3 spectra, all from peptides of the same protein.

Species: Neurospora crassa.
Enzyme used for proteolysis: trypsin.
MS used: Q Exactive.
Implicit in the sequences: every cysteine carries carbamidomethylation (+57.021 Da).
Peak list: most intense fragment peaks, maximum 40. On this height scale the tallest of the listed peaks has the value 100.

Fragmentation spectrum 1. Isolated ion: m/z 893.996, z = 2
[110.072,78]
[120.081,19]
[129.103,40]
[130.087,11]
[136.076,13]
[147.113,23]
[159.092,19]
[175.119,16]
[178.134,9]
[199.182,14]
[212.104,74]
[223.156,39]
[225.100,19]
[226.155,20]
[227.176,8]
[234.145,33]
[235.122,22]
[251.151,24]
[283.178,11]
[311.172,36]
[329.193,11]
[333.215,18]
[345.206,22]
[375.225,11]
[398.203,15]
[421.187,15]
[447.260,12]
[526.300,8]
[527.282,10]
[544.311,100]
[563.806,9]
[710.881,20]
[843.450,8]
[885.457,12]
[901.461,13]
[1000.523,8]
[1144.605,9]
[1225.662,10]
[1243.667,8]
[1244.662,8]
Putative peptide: KPHSFFVSLTVPNVSK
Assignment confidence: high
Peaks accounted for: {"H immonium": 110.072, "F immonium": 120.081, "y1-H2O+": 129.103, "y1-NH3+": 130.087, "y1+": 147.113, "int. PN": 212.104, "int. HS": 225.100, "b2+": 226.155, "y2+": 234.145, "int. VPN": 311.172, "y3+": 333.215, "b3-H2O+": 345.206, "int. PNVS": 398.203, "y4+": 447.260, "y5-H2O+": 526.300, "y5-NH3+": 527.282, "y5+": 544.311, "b10-H2O++": 563.806, "b7+": 843.450, "b10+": 1144.605, "b11-H2O+": 1225.662, "b11+": 1243.667, "b11+ iso1": 1244.662}

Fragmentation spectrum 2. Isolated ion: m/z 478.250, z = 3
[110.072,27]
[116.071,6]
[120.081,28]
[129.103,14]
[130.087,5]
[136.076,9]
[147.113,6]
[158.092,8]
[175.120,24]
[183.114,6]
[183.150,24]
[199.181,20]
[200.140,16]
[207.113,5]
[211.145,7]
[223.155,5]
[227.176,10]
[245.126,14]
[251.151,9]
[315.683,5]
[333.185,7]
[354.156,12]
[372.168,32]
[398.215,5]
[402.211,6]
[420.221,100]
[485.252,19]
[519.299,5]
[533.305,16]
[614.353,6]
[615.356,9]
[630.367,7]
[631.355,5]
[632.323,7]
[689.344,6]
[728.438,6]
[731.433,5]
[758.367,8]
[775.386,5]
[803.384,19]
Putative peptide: SFHLFGNPISASR
Assignment confidence: high
Peaks accounted for: {"H immonium": 110.072, "F immonium": 120.081, "y1-NH3+": 158.092, "y1+": 175.120, "int. PI-CO": 183.150, "a2+": 207.113, "int. PI": 211.145, "int. HL-CO": 223.155, "y2-NH3+": 245.126, "int. HL": 251.151, "y6++": 315.683, "y3+": 333.185, "b3-H2O+": 354.156, "b3+": 372.168, "y4-H2O+": 402.211, "y4+": 420.221, "b4+": 485.252, "y5+": 533.305, "y6+": 630.367, "b5+": 632.323, "b6+": 689.344, "a7+": 775.386, "b7+": 803.384}

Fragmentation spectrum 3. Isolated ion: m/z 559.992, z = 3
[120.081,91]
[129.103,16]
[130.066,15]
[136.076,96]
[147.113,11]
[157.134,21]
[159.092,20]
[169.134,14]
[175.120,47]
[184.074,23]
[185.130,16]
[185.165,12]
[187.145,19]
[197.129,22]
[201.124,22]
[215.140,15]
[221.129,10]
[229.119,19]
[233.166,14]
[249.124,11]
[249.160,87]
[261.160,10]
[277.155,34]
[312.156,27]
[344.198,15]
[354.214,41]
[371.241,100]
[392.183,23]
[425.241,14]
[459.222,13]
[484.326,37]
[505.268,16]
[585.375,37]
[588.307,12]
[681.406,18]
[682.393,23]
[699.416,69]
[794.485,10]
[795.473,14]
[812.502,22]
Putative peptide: IYIDLTFLNTLPVR
Assignment confidence: high
Peaks accounted for: {"F immonium": 120.081, "Y immonium": 136.076, "int. PV-CO": 169.134, "y1+": 175.120, "int. LT-CO": 187.145, "int. PV": 197.129, "int. ID-CO": 201.124, "int. LT": 215.140, "int. TF-CO": 221.129, "int. ID": 229.119, "int. FL-CO": 233.166, "int. TF": 249.124, "a2+": 249.160, "int. FL": 261.160, "b2+": 277.155, "y3-NH3+": 354.214, "y3+": 371.241, "int. YID": 392.183, "y4+": 484.326, "b4+": 505.268, "y5+": 585.375, "y6-H2O+": 681.406, "y6-NH3+": 682.393, "y6+": 699.416, "y7-H2O+": 794.485, "y7-NH3+": 795.473, "y7+": 812.502}

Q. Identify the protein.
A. Pentafunctional AROM polypeptide (aro-1, Q8X071).